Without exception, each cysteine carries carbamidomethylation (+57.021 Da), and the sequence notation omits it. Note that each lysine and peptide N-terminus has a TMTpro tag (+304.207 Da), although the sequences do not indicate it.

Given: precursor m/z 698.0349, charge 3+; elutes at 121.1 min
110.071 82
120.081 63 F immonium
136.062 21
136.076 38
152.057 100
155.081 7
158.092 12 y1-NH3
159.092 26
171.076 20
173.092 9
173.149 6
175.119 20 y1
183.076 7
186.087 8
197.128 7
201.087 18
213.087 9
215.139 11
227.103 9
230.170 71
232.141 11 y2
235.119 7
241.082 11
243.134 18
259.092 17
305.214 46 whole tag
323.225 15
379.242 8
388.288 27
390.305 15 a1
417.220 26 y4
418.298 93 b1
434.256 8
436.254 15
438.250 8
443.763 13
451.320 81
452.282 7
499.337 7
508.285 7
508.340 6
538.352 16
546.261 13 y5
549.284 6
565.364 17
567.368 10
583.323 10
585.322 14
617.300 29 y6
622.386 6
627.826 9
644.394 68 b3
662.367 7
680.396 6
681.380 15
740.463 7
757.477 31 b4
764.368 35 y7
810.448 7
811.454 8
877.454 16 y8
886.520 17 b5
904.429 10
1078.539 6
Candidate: IPELEEAELFAEGQGR (secure)
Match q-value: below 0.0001
Source protein: Piezo-type mechanosensitive ion channel component 1 (PIEZO1, Q92508)
Observed mass: 2091.083 Da

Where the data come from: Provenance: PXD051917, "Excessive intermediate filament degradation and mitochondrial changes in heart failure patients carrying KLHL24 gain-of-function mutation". This one is from Homo sapiens. Protease used: trypsin. Mass spectrometer: Orbitrap Exploris 480. Fragmentation method: HCD.